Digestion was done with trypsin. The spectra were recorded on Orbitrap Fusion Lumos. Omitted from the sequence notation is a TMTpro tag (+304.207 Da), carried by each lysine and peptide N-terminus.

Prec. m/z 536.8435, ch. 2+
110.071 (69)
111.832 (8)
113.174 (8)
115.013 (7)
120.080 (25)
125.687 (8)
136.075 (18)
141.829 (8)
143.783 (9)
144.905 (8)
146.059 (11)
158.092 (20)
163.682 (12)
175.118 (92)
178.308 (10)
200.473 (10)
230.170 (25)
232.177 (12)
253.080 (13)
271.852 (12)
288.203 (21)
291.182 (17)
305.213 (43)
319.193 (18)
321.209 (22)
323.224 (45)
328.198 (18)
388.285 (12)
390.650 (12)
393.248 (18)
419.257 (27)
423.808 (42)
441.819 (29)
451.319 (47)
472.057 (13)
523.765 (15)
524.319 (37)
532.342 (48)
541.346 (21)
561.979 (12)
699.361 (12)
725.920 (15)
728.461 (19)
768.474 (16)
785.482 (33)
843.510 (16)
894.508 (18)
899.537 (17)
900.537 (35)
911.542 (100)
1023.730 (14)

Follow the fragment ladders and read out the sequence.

The neutral mass of the precursor (m/z 536.8435, 2+) is 1071.672 Da.

y series (read from the C-terminus; start 19.018, water plus a proton):
y1 175.118: +156.100 = R
y2 288.203: +113.085 = L/I
y? 541.346: +253.143 = a gap, perhaps P + R
From the last y ion to the intact peptide (MH+): 531.33 = a gap, perhaps A + R, or L/I + N, or Q + V, after taking off the terminal +304.21

Series: b; read from: N-terminus; start: a proton (1.007):
b1 419.257: +418.250 = N with the terminal +304.21
b2 532.342: +113.085 = L/I
b4 728.461: +196.119 = a gap, perhaps P + V
b5 785.482: +57.021 = G
From the final b ion to the full peptide (MH+, water subtracted): 269.19 = a gap, perhaps L/I + R

Putting the steps together: NL<gap 196.119>GLR. This is not a full sequence. L is written for L/I.

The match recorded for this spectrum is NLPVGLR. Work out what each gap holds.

The gap of 196.119 is PV, calculated 196.121.
The peptide's calculated mass is 1071.673 Da.

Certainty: 95%
Peak identities: 175.118 y1, 532.342 b2, 305.213 tag ion, 524.319 y5-NH3, 785.482 b5, 419.257 b1, 288.203 y2, 541.346 y5, 158.092 y1-NH3, 728.461 b4, 328.198 y3-NH3